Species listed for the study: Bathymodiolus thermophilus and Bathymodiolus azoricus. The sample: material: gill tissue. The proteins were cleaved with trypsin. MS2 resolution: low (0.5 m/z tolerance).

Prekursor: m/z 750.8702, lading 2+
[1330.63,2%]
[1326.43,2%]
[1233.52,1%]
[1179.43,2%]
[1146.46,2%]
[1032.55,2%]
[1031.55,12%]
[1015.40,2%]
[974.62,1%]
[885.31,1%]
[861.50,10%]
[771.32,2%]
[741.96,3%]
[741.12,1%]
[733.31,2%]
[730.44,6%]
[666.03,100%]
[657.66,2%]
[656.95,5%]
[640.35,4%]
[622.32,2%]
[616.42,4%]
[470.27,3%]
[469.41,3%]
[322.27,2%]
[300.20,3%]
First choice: GLPSDGIMNFFFR
Assignment confidence: 99%
Other candidates: none
Modifications: none
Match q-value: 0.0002
Stretches of unproven order: G1-L2, P3-D5, G6-I7, F12-R13
Fragment assignments:
[1330.63,2%] ?
[1326.43,2%] ?
[1233.52,1%] ?
[1179.43,2%] b(11)
[1146.46,2%] ?
[1032.55,2%] ?
[1031.55,12%] y(8)
[1015.40,2%] ?
[974.62,1%] ?
[885.31,1%] ?
[861.50,10%] y(6)
[771.32,2%] b(8)
[741.96,3%] precursor-H2O(2+)
[741.12,1%] ?
[733.31,2%] ?
[730.44,6%] y(5)
[666.03,100%] y(11)(2+)
[657.66,2%] ?
[656.95,5%] y(11)-H2O(2+)
[640.35,4%] b(7)
[622.32,2%] b(7)-H2O
[616.42,4%] y(4)
[470.27,3%] ?
[469.41,3%] y(3)
[322.27,2%] y(2)
[300.20,3%] ?